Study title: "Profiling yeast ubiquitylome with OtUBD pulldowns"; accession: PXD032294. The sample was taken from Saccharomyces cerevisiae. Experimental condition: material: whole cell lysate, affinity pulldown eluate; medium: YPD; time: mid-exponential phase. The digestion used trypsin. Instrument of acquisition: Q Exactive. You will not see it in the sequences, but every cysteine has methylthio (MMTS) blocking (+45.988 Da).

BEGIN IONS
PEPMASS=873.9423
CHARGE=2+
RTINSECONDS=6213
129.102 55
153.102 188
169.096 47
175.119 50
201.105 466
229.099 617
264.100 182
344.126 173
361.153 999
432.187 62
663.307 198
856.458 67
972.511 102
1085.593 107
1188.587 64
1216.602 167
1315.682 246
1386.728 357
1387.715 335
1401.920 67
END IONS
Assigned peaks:
361.153  y3
229.099  int(PM)
201.105  int(PM-28)
1386.728  b13
1315.682  b12
663.307  b6
153.102  b2-18
264.100  y2
344.126  y3-17
1085.593  b10
972.511  b9
432.187  y4
169.096  int(AP)
Top hit: VAPEEHPVLLTEAPMN
Confidence: 0.90
Could also be: none close
Elemental formula: C77H123N19O25S; Intensity explained: 82%; Cleavages seen: 6 of 15; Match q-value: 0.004; From protein: Actin (ACT1, P60010); Protein's organism: Saccharomyces cerevisiae; Measured neutral mass: 1745.870 Da